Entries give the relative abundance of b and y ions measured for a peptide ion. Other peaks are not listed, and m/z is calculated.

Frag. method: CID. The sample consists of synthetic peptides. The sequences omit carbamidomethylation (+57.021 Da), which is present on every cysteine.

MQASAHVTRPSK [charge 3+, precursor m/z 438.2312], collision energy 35
[147.113, 1] y1
[166.102, 1] y3++
[234.145, 1] y2
[244.153, 7] y4++
[260.106, 159] b2
[294.677, 1] y5++
[313.639, 39] b6++
[331.143, 37] b3
[331.198, 37] y3
[344.211, 16] y6++
[363.174, 19] b7++
[412.741, 28] y7++
[418.175, 3] b4
[448.259, 15] y8++
[487.299, 7] y4
[489.213, 3] b5
[491.748, 156] b9++
[491.775, 156] y9++
[527.294, 999] y10++
[540.274, 1] b10++
[583.790, 117] b11++
[588.346, 52] y5
[591.323, 566] y11++
[626.271, 13] b6
[687.415, 34] y6
[725.340, 1] b7
[824.474, 4] y7
[826.388, 1] b8
[895.511, 1] y8
[982.489, 1] b9
[982.543, 1] y9
[1053.580, 1] y10

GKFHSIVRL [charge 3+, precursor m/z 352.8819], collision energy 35
[132.102, 15] y1
[167.100, 2] b3++
[186.124, 200] b2
[194.139, 2] y3++
[235.629, 2] b4++
[250.681, 16] y4++
[279.145, 164] b5++
[288.203, 29] y2
[333.192, 51] b3
[362.727, 39] y6++
[385.221, 11] b7++
[387.271, 497] y3
[436.261, 999] y7++
[463.272, 177] b8++
[470.251, 196] b4
[500.309, 196] y8++
[500.355, 196] y4
[557.283, 15] b5
[587.388, 202] y5
[670.367, 1] b6
[724.446, 1] y6
[871.515, 1] y7

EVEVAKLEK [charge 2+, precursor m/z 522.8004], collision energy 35
[147.113, 7] y1
[229.118, 194] b2
[259.171, 8] y4++
[276.155, 89] y2
[294.689, 1] y5++
[328.684, 7] b6++
[344.224, 112] y6++
[358.161, 158] b3
[389.239, 218] y3
[408.745, 325] y7++
[449.748, 4] b8++
[457.229, 79] b4
[458.279, 431] y8++
[517.334, 125] y4
[528.266, 14] b5
[588.372, 760] y5
[656.361, 29] b6
[687.440, 558] y6
[769.445, 41] b7
[816.483, 999] y7
[898.488, 210] b8
[915.551, 3] y8

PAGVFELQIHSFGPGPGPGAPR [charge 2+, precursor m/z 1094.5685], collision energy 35
[325.187, 16] b4
[343.209, 6] y3
[400.230, 8] y4
[472.255, 43] b5
[497.283, 73] y5
[505.264, 5] y11++
[554.305, 19] y6
[590.311, 2] b11++
[601.298, 79] b6
[617.310, 35] y13++
[651.357, 140] y7
[663.846, 5] b12++
[692.356, 6] b13++
[708.379, 52] y8
[714.382, 93] b7
[769.394, 14] b15++
[794.423, 26] y16++
[805.432, 382] y9
[817.920, 6] b16++
[842.441, 208] b8
[846.431, 13] b17++
[858.944, 26] y17++
[862.453, 645] y10
[923.468, 26] b19++
[932.479, 122] y18++
[955.525, 267] b9
[958.986, 27] b20++
[982.013, 32] y19++
[1007.513, 10] b21++
[1009.521, 345] y11
[1010.524, 227] y20++
[1046.042, 77] y21++
[1092.584, 1] b10
[1096.553, 28] y12
[1179.616, 242] b11
[1233.612, 999] y13
[1326.684, 321] b12
[1346.696, 400] y14
[1383.706, 268] b13
[1474.755, 285] y15
[1480.758, 23] b14
[1537.780, 100] b15
[1587.839, 183] y16
[1634.833, 10] b16
[1691.854, 50] b17
[1716.882, 80] y17
[1788.907, 10] b18
[1845.928, 21] b19
[1863.950, 57] y18
[1916.965, 101] b20
[1963.018, 4] y19

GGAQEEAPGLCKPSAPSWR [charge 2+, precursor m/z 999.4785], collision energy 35
[314.146, 7] b4
[361.198, 7] y2
[443.188, 12] b5
[448.230, 11] y3
[544.769, 7] y9++
[545.283, 217] y4
[572.231, 13] b6
[601.311, 3] y10++
[616.320, 39] y5
[629.822, 5] y11++
[643.268, 70] b7
[648.306, 2] b13++
[678.348, 130] y12++
[703.352, 32] y6
[713.867, 122] y13++
[727.341, 1] b15++
[740.321, 20] b8
[775.867, 1] b16++
[778.388, 65] y14++
[797.342, 8] b9
[800.405, 700] y7
[819.383, 1] b17++
[842.909, 57] y15++
[906.939, 35] y16++
[910.427, 96] b10
[912.423, 5] b18++
[928.500, 143] y8
[942.457, 44] y17++
[970.968, 10] y18++
[1070.457, 68] b11
[1088.531, 190] y9
[1198.552, 57] b12
[1201.615, 40] y10
[1258.636, 61] y11
[1295.605, 18] b13
[1355.689, 999] y12
[1382.637, 14] b14
[1426.726, 187] y13
[1453.674, 106] b15
[1550.727, 4] b16
[1555.769, 43] y14
[1637.759, 5] b17
[1684.811, 16] y15
[1823.838, 20] b18

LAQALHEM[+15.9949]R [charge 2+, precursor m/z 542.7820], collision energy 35
[175.119, 38] y1
[185.128, 97] b2
[294.632, 21] y4++
[313.187, 227] b3
[322.154, 366] y2
[351.174, 14] y5++
[382.208, 5] b7++
[384.224, 246] b4
[386.692, 49] y6++
[451.197, 828] y3
[455.726, 8] b8++
[486.240, 500] y8++
[497.308, 223] b5
[588.256, 999] y4
[634.367, 290] b6
[701.340, 527] y5
[763.410, 468] b7
[772.377, 579] y6
[900.436, 142] y7
[910.445, 67] b8
[971.473, 16] y8

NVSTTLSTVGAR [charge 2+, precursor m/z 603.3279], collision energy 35
[175.119, 16] y1
[214.119, 215] b2
[246.156, 58] y2
[301.151, 37] b3
[303.178, 188] y3
[352.208, 1] y7++
[402.198, 145] b4
[402.246, 145] y4
[453.256, 2] y9++
[496.772, 42] y10++
[503.246, 220] b5
[503.294, 220] y5
[546.306, 53] y11++
[590.326, 479] y6
[616.330, 110] b6
[703.362, 309] b7
[703.410, 309] y7
[804.410, 251] b8
[804.457, 251] y8
[903.478, 64] b9
[905.505, 188] y9
[960.500, 65] b10
[992.537, 999] y10
[1031.537, 28] b11
[1091.605, 1] y11

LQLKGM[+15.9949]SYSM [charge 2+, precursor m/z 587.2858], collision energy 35
[237.090, 275] y2
[242.150, 491] b2
[344.197, 11] b6++
[355.234, 158] b3
[387.713, 8] b7++
[400.154, 49] y3
[410.172, 80] y7++
[466.714, 20] y8++
[469.244, 101] b8++
[483.329, 59] b4
[487.186, 69] y4
[512.760, 390] b9++
[530.744, 150] y9++
[540.350, 77] b5
[634.221, 22] y5
[687.386, 147] b6
[691.243, 164] y6
[774.418, 99] b7
[819.338, 306] y7
[932.422, 999] y8
[937.481, 490] b8
[1024.513, 100] b9
[1060.480, 13] y9

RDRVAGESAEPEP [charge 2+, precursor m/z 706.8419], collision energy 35
[245.113, 5] y2
[272.135, 85] b2
[328.185, 7] b6++
[342.166, 77] y3
[392.707, 79] b7++
[428.236, 18] b3
[436.223, 29] b8++
[471.209, 6] y4
[471.741, 90] b9++
[527.305, 79] b4
[536.263, 999] b10++
[542.246, 3] y5
[571.278, 2] y11++
[584.789, 85] b11++
[598.342, 11] b5
[629.278, 9] y6
[649.310, 881] b12++
[655.363, 25] b6
[758.320, 2] y7
[784.406, 49] b7
[815.342, 3] y8
[871.438, 8] b8
[886.379, 4] y9
[942.475, 38] b9
[985.447, 4] y10
[1071.518, 102] b10
[1141.548, 155] y11
[1168.571, 1] b11
[1256.575, 13] y12
[1297.613, 4] b12

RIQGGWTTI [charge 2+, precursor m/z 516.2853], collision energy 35
[228.140, 6] b4++
[233.150, 544] y2
[270.192, 73] b2
[334.197, 304] y3
[349.690, 29] b6++
[398.251, 320] b3
[400.214, 75] b7++
[450.738, 561] b8++
[455.272, 68] b4
[512.294, 10] b5
[520.277, 3] y4
[577.298, 24] y5
[634.320, 150] y6
[698.373, 791] b6
[762.378, 77] y7
[799.421, 999] b7
[900.469, 623] b8

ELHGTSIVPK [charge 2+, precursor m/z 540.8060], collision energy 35
[243.134, 8] b2
[244.166, 422] y2
[269.635, 1] b5++
[272.179, 1] y5++
[313.151, 23] b6++
[322.703, 1] y6++
[343.234, 45] y3
[351.213, 1] y7++
[380.193, 129] b3
[419.227, 18] b8++
[419.743, 999] y8++
[437.214, 21] b4
[456.318, 10] y4
[467.753, 14] b9++
[476.285, 145] y9++
[538.262, 1] b5
[543.350, 1] y5
[625.294, 8] b6
[644.398, 53] y6
[701.419, 370] y7
[738.378, 30] b7
[837.446, 315] b8
[838.478, 156] y8
[934.499, 10] b9
[951.562, 1] y9

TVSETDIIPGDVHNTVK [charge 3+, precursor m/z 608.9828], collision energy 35
[174.118, 2] y3++
[201.123, 40] b2
[246.181, 1] y2
[288.155, 5] b3
[299.669, 1] y5++
[347.229, 1] y3
[349.203, 5] y6++
[417.198, 4] b4
[435.227, 1] y8++
[461.272, 2] y4
[483.754, 76] y9++
[518.246, 4] b5
[540.296, 18] y10++
[596.838, 37] y11++
[598.331, 5] y5
[633.273, 4] b6
[654.351, 22] y12++
[682.838, 1] b13++
[697.399, 2] y6
[704.875, 52] y13++
[746.357, 8] b7
[769.396, 26] y14++
[790.384, 1] b15++
[812.426, 2] y7
[812.912, 999] y15++
[839.918, 2] b16++
[859.441, 7] b8
[862.447, 3] y16++
[869.448, 2] y8
[956.494, 1] b9
[966.500, 52] y9
[1013.515, 2] b10
[1079.584, 5] y10
[1128.542, 1] b11
[1192.668, 1] y11
[1307.695, 1] y12
[1478.712, 1] b14

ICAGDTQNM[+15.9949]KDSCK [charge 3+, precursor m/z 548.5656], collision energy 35
[197.591, 1] y3++
[255.105, 4] y4++
[274.122, 168] b2
[307.143, 4] y2
[319.152, 1] y5++
[345.159, 34] b3
[392.670, 3] y6++
[394.175, 40] y3
[402.181, 4] b4
[449.691, 7] y7++
[509.202, 12] y4
[513.721, 8] y8++
[517.208, 43] b5
[564.245, 118] y9++
[618.255, 33] b6
[621.758, 33] y10++
[625.761, 37] b11++
[637.297, 6] y5
[650.269, 321] y11++
[669.277, 2] b12++
[685.787, 999] y12++
[746.314, 2] b7
[749.292, 4] b13++
[765.803, 473] y13++
[784.333, 4] y6
[860.357, 1] b8
[898.376, 6] y7
[1007.392, 1] b9
[1026.434, 1] y8
[1127.482, 4] y9
[1242.509, 1] y10
[1299.530, 1] y11